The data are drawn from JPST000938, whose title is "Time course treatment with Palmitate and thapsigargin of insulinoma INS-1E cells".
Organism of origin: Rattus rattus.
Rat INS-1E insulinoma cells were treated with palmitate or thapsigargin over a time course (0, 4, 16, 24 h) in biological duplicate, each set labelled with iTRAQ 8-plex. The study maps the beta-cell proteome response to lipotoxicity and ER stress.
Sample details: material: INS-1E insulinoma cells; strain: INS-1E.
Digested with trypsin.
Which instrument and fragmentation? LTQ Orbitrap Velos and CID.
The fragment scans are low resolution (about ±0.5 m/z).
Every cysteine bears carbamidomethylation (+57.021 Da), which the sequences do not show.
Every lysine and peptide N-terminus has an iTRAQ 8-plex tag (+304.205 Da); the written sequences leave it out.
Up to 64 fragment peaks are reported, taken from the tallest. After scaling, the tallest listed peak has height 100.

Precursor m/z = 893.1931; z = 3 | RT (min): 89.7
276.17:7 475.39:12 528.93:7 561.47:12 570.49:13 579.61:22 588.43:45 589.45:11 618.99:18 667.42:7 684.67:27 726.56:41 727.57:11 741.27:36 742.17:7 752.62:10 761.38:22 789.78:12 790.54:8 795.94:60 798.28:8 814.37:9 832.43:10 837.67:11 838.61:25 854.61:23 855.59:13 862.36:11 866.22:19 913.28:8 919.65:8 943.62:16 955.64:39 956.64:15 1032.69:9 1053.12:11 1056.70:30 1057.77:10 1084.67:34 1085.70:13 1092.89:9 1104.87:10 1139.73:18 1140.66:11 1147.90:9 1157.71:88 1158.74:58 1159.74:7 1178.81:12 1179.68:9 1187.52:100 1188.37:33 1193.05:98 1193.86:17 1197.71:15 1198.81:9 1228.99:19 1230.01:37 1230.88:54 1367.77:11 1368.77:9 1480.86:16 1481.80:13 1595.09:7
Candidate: GLLPEELTPLILETQKQF, probability 99%
Theoretical neutral mass: 2676.5563 Da
Precursor error: +0.4 ppm
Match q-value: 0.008
Cleavage: one end was not made by the enzyme
Order taken from the database: G1-L2, P4-E6, P9-L10, Q17-F18
Fragment ions: [(1193.05, "b16²⁺"), (1157.71, "b8"), (588.43, "b3"), (726.56, "y3"), (955.64, "y5"), (741.27, "b11²⁺"), (1084.67, "y6"), (1056.70, "b7"), (684.67, "b10²⁺"), (854.61, "y4"), (761.38, "y10²⁺"), (579.61, "b8²⁺"), (1139.73, "b8-H2O"), (618.99, "b9-H2O²⁺"), (1480.86, "b11"), (943.62, "b6"), (1197.71, "y7"), (956.64, "y5 M+1"), (855.59, "y4 M+1"), (570.49, "b3-H2O"), (1481.80, "b11 M+1"), (1085.70, "y6 M+1"), (475.39, "b2"), (589.45, "b3 M+1"), (862.36, "b13²⁺"), (727.57, "y3 M+1"), (1367.77, "b10"), (1140.66, "b8-H2O M+1"), (1057.77, "b7 M+1"), (1198.81, "y7 M+1"), (1368.77, "b10 M+1"), (276.17, "y2-H2O"), (528.93, "b7²⁺"), (667.42, "b4-H2O")]